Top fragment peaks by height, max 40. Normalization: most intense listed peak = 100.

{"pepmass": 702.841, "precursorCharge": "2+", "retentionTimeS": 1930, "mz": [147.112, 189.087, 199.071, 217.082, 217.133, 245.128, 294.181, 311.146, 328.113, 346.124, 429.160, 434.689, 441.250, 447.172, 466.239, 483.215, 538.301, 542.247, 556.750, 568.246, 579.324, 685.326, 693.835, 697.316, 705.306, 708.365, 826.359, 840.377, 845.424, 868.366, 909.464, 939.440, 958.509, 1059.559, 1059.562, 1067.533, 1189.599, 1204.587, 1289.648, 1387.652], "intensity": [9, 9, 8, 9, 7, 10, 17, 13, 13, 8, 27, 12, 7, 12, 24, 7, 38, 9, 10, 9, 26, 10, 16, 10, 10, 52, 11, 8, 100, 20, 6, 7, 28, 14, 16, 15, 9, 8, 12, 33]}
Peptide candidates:
#1 DTETLHEIYQR | confident
Formula: C60H93N17O22 | Calculated mass: 1403.6681 Da | Explained intensity: 59% | Backbone bonds with an ion: 8 of 10 | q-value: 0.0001 | Neutral mass: 1403.667 Da | Order taken from the database: Y9-R11
Ions assigned: 189.09 is a2 | 199.07 is b2-H2O | 217.08 is b2 | 328.11 is b3-H2O | 346.12 is b3 | 429.16 is b4-H2O | 447.17 is b4 | 466.24 is y3 | 542.25 is b5-H2O | 579.32 is y4 | 693.84 is parent-H2O++ | 697.32 is b6 | 708.37 is y5 | 826.36 is b7 | 845.42 is y6 | 939.44 is b8 | 958.51 is y7 | 1059.56 is y8 | 1289.65 is y10

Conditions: The biological material was derived from Staphylococcus aureus. Conditions of this sample: extract: insoluble protein fraction, trypsin digest. Digestion was done with trypsin. Source instrument: Q Exactive.